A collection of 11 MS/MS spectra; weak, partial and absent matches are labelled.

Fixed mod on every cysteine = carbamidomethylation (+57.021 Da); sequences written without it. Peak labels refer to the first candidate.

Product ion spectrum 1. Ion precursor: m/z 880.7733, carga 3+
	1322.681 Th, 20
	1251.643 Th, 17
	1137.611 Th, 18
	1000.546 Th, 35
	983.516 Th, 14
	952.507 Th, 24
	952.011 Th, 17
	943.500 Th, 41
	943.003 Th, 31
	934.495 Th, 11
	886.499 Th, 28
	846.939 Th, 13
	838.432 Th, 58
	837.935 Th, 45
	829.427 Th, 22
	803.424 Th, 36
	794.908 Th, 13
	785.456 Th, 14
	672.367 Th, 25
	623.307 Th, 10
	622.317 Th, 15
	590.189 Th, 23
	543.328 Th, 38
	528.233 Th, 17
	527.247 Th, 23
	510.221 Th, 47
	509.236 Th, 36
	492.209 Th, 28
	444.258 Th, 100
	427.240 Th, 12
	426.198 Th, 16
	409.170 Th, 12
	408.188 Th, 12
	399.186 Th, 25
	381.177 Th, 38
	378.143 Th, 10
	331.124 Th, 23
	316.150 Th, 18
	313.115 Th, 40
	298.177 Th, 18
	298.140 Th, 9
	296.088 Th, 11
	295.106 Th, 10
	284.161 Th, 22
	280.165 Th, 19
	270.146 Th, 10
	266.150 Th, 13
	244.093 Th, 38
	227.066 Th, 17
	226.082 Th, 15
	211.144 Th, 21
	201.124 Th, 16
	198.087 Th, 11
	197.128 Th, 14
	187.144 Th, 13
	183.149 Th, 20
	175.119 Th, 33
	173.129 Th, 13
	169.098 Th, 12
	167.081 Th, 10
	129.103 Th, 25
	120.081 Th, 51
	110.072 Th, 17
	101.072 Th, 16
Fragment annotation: 101.072 a_1, 110.072 immonium H, 169.098 PA internal, 173.129 SL-CO internal, 175.119 y_1, 183.149 IP-CO internal, 197.128 VP internal, 201.124 SL internal, 211.144 IP internal, 226.082 b_2-H2O, 227.066 b_2-NH3, 244.093 b_2, 266.150 PSV-H2O internal, 270.146 PAT internal, 284.161 PSV internal, 298.140 DSL-H2O internal, 313.115 b_3-H2O, 316.150 DSL internal, 331.124 b_3, 378.143 PLS[Phospho] internal, 426.198 b_4-H2O, 444.258 y_4, 527.247 b_5-H2O, 528.233 b_5-NH3, 543.328 y_5, 672.367 y_6, 785.456 y_7, 794.908 y_15-NH3^2, 803.424 y_15^2, 837.935 y_16-H3PO4^2, 838.432 y_16-H3PO4^2 M+1, 886.499 y_8, 943.003 y_18-H3PO4^2, 943.500 y_18-H3PO4^2 M+1, 983.516 y_9-NH3, 1000.546 y_9, 1137.611 y_10, 1251.643 y_11, 1322.681 y_12
Top hit: QDSLTIPLS[Phospho]PSVANHNTIEVPATR
Match probability: 0.98
Alternatives: nothing close
Calculated mass: 2639.2956 Da

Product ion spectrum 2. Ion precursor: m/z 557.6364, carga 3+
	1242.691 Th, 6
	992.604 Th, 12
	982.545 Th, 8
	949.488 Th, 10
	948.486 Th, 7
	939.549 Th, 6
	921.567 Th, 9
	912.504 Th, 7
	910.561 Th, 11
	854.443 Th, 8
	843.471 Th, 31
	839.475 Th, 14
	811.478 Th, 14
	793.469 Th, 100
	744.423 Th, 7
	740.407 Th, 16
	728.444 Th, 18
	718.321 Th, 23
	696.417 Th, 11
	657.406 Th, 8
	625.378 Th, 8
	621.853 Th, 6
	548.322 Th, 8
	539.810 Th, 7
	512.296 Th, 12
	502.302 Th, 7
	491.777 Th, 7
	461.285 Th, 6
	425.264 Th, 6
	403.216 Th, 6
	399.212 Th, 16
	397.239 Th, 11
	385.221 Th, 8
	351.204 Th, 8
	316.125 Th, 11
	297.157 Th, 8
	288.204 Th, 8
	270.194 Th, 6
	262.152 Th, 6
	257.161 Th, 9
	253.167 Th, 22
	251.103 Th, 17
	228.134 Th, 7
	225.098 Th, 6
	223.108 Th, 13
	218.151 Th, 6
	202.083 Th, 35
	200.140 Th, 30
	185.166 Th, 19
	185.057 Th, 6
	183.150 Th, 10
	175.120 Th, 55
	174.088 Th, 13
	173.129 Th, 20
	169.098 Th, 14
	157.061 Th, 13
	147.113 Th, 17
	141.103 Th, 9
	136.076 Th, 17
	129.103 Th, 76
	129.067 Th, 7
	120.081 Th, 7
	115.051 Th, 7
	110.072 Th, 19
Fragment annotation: 110.072 immonium H, 136.076 immonium Y, 174.088 a_2, 175.120 y_1, 185.057 b_2-NH3, 202.083 b_2, 262.152 y_2, 316.125 b_3, 397.239 y_7^2, 399.212 y_3, 461.285 y_8^2, 512.296 y_4, 621.853 y_11^2, 625.378 y_5, 696.417 y_6, 793.469 y_7, 921.567 y_8, 992.604 y_9, 1242.691 y_11
Top hit: NSNISYAKPALIHSR
Match probability: 0.99
Alternatives: nothing close
Calculated mass: 1669.8900 Da
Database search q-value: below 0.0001

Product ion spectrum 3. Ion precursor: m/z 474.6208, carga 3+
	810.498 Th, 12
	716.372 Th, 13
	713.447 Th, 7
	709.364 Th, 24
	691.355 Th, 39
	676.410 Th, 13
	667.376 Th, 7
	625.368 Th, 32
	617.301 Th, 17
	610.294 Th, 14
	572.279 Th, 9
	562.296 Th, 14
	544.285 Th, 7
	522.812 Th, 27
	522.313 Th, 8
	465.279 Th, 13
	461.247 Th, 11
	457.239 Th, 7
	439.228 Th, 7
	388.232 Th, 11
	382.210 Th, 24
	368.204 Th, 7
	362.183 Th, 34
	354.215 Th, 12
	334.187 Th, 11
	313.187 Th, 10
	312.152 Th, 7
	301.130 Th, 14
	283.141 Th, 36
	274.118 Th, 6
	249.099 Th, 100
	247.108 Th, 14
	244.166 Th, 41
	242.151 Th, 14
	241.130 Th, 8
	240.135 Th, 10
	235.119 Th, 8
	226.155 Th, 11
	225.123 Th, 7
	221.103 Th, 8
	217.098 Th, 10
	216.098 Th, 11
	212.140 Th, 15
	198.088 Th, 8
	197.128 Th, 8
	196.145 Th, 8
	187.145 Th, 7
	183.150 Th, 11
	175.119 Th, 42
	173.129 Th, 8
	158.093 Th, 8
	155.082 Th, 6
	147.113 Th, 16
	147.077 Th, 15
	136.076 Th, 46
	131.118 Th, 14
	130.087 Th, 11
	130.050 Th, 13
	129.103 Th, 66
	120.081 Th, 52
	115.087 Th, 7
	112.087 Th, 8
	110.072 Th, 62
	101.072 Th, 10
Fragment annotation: 101.072 immonium Q, 129.103 y_1-H2O, 130.087 y_1-NH3, 147.113 y_1, 225.123 b_2-NH3, 226.155 y_2-H2O, 242.151 b_2, 244.166 y_2, 313.187 y_6^2, 439.228 b_4-H2O, 457.239 b_4, 625.368 y_6
Top hit: IQNTIKVPGQVPK
Match probability: 0.90
Alternatives: nothing close
Calculated mass: 1420.8402 Da
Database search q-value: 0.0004

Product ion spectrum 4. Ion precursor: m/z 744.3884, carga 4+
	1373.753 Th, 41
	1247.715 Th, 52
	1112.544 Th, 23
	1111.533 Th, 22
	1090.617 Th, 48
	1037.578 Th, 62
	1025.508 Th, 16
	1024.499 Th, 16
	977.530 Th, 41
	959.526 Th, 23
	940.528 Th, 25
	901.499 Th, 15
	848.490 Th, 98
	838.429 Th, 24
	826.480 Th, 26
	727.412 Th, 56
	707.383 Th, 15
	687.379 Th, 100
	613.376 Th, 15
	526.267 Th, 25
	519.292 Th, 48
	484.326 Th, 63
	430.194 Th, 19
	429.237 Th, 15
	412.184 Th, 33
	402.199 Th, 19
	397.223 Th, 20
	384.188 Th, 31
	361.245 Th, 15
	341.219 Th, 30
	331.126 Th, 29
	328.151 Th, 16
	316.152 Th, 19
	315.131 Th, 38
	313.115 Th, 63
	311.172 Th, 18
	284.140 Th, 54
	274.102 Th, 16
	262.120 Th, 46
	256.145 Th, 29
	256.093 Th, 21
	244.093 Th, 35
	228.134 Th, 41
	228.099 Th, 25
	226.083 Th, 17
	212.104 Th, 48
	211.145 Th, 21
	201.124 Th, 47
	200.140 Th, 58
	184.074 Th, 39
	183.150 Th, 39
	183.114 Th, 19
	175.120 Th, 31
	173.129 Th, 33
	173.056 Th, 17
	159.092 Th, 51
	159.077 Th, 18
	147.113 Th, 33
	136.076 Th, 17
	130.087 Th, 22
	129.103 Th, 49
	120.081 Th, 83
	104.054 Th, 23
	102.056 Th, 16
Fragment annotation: 102.056 immonium E, 104.054 immonium M, 175.120 y_1, 200.140 a_2, 228.134 b_2, 311.172 PNV internal, 315.131 NEA internal, 341.219 b_3, 484.326 y_4, 519.292 y_9^2, 727.412 y_6, 826.480 y_7, 940.528 y_8, 1037.578 y_9, 1247.715 y_11
Top hit: NLIEDLGDEAVMNEAIPLPNVNEPVLR
Match probability: 0.90
Alternatives: nothing close
Calculated mass: 2973.5117 Da
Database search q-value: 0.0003

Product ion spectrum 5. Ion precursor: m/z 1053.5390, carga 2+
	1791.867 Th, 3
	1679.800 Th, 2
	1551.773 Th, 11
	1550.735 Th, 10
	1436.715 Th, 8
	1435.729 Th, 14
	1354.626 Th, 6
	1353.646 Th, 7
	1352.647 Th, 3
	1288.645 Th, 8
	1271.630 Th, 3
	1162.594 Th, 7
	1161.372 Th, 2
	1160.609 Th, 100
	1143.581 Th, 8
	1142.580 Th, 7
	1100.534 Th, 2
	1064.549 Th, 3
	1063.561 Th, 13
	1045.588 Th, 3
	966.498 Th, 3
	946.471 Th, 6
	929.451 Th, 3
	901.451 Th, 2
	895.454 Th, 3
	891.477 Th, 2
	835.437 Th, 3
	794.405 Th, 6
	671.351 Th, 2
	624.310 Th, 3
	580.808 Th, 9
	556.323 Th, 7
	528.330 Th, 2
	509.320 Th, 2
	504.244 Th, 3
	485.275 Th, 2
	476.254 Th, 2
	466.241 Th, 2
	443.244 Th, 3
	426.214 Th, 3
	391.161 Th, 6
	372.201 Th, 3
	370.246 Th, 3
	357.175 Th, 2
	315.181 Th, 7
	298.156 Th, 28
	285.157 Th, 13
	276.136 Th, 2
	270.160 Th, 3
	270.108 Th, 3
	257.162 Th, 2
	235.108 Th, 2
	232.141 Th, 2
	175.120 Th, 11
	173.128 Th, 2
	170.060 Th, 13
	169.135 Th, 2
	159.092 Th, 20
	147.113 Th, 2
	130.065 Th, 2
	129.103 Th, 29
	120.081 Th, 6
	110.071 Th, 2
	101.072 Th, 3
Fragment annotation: 101.072 immonium Q, 120.081 immonium F, 159.092 immonium W, 175.120 y_1, 232.141 y_2, 235.108 YA internal, 257.162 KGA internal, 276.136 FQ internal, 298.156 b_2-NH3, 315.181 b_2, 357.175 GAID internal, 370.246 KGAI internal, 372.201 b_3, 391.161 DFQ internal, 426.214 b_4-NH3, 443.244 b_4, 466.241 y_4, 504.244 IDFQ internal, 528.330 a_5, 556.323 b_5, 580.808 y_12^2, 624.310 y_6, 671.351 b_6, 794.405 y_8, 895.454 y_9, 929.451 b_8-NH3, 946.471 b_8, 966.498 y_10, 1063.561 y_11, 1142.580 y_12-H2O, 1143.581 y_12-NH3, 1160.609 y_12, 1271.630 y_13-NH3, 1288.645 y_13, 1352.647 b_13-NH3, 1435.729 y_14, 1550.735 y_15, 1791.867 y_18
Top hit: WKGAIDFQPPATGLGTYAGR
Match probability: 0.99
Alternatives: nothing close
Calculated mass: 2105.0694 Da
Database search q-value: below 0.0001

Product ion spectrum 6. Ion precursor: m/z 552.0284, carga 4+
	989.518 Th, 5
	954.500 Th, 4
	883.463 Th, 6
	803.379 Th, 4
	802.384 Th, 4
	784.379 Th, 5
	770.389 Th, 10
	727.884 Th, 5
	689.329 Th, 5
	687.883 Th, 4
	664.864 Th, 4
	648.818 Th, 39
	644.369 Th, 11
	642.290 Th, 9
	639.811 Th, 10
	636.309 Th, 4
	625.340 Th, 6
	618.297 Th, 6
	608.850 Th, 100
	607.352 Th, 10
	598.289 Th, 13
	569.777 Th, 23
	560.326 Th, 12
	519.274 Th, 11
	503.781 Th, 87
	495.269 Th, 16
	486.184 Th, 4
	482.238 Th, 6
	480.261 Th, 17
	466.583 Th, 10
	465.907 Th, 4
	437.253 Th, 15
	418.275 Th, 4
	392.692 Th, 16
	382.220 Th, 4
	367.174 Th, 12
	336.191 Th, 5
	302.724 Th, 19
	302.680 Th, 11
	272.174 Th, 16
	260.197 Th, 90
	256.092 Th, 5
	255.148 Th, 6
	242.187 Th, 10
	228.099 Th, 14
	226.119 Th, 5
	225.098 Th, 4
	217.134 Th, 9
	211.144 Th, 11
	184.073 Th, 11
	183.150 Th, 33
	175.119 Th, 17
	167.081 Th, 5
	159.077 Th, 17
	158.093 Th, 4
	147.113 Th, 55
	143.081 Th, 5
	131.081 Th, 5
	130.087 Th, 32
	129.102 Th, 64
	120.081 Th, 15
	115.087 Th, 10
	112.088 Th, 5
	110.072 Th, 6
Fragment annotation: 110.072 immonium H, 112.088 immonium R-NH3, 115.087 a_2, 143.081 b_2, 158.093 y_1-NH3, 175.119 y_1, 255.148 y_2-NH3, 272.174 y_2, 336.191 y_8^3, 367.174 b_4, 382.220 y_3-H2O, 480.261 b_5, 495.269 y_8-NH3^2, 503.781 y_8^2, 560.326 y_9^2, 608.850 y_10^2, 625.340 y_5, 636.309 b_7-H3PO4, 644.369 y_11^2, 687.883 y_12^2, 989.518 y_8-NH3
Top hit: AASHLSS[Phospho]PSAPLPQRPQQPR
Match probability: 0.65
Alternatives: AASHLS[Phospho]SPSAPLPQRPQQPR (confidence 0.30)

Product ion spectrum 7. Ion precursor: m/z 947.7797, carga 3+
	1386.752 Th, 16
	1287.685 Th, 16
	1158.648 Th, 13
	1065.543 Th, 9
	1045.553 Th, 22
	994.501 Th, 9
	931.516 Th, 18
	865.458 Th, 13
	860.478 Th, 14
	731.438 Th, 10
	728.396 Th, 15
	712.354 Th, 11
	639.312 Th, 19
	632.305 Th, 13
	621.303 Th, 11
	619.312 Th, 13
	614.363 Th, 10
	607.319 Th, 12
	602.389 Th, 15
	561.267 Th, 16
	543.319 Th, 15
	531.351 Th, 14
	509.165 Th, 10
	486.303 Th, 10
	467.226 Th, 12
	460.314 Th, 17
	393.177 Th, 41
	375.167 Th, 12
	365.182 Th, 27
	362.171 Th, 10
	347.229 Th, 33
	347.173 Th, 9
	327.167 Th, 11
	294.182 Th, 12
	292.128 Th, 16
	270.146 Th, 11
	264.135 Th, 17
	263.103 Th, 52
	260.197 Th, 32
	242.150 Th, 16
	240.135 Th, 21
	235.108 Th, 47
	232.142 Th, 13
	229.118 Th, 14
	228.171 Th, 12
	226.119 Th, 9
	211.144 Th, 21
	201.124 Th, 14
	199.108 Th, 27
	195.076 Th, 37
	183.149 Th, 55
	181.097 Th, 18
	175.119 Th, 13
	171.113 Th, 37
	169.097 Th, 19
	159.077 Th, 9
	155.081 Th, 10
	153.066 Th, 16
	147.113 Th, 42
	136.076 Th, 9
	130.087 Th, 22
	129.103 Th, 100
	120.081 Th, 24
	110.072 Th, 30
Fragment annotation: 129.103 y_1-H2O, 130.087 y_1-NH3, 147.113 y_1, 240.135 PAA internal, 260.197 y_2, 327.167 PAAS internal, 347.229 y_3, 460.314 y_4, 509.165 b_4, 531.351 y_5, 602.389 y_6, 731.438 y_7, 860.478 y_8, 931.516 y_9, 1045.553 y_10, 1158.648 y_11, 1287.685 y_12, 1386.752 y_13
Top hit: [Acetyl]-STPT[Phospho]PAASGTAT[Phospho]PIVELNAEEAALSLK
Match probability: 0.35
Alternatives: [Acetyl]-STPT[Phospho]PAAS[Phospho]GTATPIVELNAEEAALSLK (confidence 0.15); [Acetyl]-ST[Phospho]PTPAASGTAT[Phospho]PIVELNAEEAALSLK (confidence 0.15); [Acetyl]-S[Phospho]TPTPAASGTAT[Phospho]PIVELNAEEAALSLK (confidence 0.10)

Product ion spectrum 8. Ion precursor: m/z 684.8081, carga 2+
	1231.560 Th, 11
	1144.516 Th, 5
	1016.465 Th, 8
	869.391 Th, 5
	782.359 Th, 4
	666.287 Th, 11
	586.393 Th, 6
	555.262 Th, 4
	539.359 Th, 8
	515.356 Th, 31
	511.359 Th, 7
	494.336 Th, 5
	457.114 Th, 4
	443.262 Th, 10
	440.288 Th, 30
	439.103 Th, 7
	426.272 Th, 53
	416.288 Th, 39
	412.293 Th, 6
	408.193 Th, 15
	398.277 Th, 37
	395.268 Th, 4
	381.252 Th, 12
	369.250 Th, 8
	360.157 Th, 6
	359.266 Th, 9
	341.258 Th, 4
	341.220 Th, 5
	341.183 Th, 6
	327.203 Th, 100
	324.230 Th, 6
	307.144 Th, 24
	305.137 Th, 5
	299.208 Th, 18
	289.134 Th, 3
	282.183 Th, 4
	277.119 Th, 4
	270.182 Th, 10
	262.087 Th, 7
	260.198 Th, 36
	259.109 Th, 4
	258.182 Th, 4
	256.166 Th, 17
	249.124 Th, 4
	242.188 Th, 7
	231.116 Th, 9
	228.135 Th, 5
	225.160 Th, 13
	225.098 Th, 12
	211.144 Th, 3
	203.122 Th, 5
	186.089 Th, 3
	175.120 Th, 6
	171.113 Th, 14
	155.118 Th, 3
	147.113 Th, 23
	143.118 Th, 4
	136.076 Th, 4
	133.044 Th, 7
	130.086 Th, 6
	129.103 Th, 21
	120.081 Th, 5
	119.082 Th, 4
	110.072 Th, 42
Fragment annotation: 110.072 immonium H, 120.081 immonium F, 175.120 y_1, 225.098 b_2, 782.359 y_7, 869.391 y_8, 1016.465 y_9, 1144.516 y_10, 1231.560 y_11
Top hit: HSQFSGSQFMGR
Match probability: 0.90
Alternatives: nothing close
Calculated mass: 1367.6041 Da
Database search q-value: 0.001

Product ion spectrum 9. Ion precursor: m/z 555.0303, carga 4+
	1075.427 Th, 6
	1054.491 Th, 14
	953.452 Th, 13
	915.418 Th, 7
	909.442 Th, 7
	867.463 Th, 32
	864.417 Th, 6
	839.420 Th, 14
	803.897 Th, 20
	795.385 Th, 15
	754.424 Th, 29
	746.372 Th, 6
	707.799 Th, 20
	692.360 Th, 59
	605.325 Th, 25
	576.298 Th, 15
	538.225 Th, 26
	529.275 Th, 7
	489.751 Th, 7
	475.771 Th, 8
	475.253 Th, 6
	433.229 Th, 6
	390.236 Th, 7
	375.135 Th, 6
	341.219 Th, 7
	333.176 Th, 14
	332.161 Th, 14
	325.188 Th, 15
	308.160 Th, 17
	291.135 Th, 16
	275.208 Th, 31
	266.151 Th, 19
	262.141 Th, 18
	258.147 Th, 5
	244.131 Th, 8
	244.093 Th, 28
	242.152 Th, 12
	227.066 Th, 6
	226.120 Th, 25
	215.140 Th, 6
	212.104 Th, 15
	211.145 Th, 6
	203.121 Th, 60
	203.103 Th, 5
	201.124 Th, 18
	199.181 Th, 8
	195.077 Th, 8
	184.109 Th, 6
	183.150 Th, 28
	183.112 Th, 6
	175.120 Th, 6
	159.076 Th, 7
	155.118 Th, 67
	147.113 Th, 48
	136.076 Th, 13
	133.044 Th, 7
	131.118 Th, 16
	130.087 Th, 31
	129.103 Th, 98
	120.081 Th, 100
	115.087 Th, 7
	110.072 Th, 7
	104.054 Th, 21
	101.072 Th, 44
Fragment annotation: 101.072 immonium Q, 120.081 immonium F, 129.103 y_1-H2O, 130.087 y_1-NH3, 147.113 y_1, 184.109 a_2, 195.077 b_2-NH3, 212.104 b_2, 275.208 y_2, 308.160 b_3-NH3, 325.188 b_3, 390.236 y_3, 605.325 y_5, 692.360 y_6, 795.385 y_14-NH3^2, 803.897 y_14^2, 839.420 y_7
Top hit: NPITGQSARPQNNFSSQDKK
Match probability: 0.99
Alternatives: nothing close
Calculated mass: 2216.0934 Da
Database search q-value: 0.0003

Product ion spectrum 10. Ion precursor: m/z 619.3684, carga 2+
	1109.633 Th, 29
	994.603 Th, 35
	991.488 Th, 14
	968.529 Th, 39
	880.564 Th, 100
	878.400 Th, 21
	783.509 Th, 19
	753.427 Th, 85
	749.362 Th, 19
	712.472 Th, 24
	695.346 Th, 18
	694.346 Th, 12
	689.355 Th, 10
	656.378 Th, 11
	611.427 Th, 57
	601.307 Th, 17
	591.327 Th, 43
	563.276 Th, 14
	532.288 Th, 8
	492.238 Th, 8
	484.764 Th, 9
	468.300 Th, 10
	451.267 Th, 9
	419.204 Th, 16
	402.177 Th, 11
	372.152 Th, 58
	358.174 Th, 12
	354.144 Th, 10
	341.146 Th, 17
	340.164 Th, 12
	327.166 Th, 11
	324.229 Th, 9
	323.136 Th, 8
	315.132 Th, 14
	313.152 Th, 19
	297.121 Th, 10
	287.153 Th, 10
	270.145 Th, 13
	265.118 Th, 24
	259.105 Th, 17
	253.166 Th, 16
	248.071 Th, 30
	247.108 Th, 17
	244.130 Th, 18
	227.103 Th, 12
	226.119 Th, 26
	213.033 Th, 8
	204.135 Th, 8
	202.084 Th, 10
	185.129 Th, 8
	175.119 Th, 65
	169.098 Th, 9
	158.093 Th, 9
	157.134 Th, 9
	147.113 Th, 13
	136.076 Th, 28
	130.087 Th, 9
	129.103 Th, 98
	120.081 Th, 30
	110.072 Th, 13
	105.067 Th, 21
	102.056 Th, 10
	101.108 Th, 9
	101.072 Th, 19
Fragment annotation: 101.108 a_1, 158.093 y_1-NH3, 175.119 y_1, 226.119 b_2-H2O, 227.103 b_2-NH3, 244.130 b_2, 270.145 PAT internal, 324.229 PIL internal, 340.164 b_3-H2O, 341.146 b_3-NH3, 358.174 b_3, 611.427 y_5, 712.472 y_6, 783.509 y_7, 880.564 y_8, 994.603 y_9, 1109.633 y_10
Top hit: KDNPATPILIR
Match probability: 0.99
Alternatives: nothing close
Calculated mass: 1236.7190 Da
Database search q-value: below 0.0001

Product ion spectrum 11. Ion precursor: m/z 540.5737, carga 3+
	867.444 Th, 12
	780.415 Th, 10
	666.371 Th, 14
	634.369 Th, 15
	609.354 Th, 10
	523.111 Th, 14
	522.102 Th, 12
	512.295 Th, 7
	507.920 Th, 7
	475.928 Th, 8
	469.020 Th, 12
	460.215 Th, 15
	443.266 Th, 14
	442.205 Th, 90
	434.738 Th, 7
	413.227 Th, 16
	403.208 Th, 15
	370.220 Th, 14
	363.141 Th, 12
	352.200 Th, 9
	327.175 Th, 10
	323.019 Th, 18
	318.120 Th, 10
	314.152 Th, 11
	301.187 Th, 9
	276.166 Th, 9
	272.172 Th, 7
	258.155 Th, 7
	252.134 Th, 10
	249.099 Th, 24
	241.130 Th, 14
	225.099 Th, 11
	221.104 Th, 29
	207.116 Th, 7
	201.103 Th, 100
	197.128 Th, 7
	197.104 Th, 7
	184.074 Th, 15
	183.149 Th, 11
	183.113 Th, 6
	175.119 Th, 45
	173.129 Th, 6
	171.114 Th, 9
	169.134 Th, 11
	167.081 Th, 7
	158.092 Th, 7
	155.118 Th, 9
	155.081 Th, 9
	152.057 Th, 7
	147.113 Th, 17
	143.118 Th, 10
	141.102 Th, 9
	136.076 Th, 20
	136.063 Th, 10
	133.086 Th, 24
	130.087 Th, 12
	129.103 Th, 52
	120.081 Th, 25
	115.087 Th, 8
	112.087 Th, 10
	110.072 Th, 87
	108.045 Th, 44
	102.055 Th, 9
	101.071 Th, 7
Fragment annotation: 101.071 immonium Q, 110.072 immonium H, 112.087 immonium R-NH3, 158.092 y_1-NH3, 175.119 y_1, 207.116 y_3^2, 221.104 a_2, 249.099 b_2, 258.155 y_2-H2O, 276.166 y_2, 318.120 b_3-H3PO4, 413.227 y_3, 507.920 precursor-H3PO4^3, 512.295 y_4, 609.354 y_5, 666.371 y_6, 780.415 y_7, 867.444 y_8
Top hit: [Gln->pyro-Glu]-QHS[Phospho]ISHSNGPVHTR
Match probability: 0.80
Alternatives: [Gln->pyro-Glu]-QHSIS[Phospho]HSNGPVHTR (confidence 0.15)

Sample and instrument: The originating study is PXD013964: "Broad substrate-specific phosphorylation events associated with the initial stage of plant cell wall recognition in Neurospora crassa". The sample was sourced from Neurospora crassa. Digestion: trypsin. Tandem mass spectra were obtained on Q Exactive.